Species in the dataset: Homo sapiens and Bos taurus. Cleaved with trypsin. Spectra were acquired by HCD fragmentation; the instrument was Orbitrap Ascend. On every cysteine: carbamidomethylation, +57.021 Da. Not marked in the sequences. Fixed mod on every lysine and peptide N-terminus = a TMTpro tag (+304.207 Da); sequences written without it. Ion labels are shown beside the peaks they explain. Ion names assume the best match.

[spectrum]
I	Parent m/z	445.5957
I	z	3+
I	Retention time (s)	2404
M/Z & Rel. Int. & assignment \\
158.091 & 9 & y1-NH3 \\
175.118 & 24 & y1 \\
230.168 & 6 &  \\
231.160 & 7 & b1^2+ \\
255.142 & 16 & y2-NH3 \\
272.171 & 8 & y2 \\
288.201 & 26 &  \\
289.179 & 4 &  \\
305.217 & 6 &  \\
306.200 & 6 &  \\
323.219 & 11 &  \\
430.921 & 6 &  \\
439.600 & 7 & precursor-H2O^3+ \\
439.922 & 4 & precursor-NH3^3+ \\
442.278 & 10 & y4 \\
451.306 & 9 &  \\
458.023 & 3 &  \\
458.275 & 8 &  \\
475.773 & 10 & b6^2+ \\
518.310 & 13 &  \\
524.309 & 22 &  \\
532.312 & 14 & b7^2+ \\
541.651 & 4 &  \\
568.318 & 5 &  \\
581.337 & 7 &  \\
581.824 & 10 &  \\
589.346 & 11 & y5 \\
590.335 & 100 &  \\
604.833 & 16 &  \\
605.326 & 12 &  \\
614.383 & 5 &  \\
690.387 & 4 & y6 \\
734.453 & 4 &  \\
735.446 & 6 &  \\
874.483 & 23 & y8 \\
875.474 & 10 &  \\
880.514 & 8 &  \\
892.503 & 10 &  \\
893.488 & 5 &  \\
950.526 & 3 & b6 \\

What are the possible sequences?
* RPSTFGIPR, very strong, 99%

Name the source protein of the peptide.
General transcription factor II-I (GTF2I, P78347, Homo sapiens), residues 782 to 790; it is shared, with other genes numbering 1.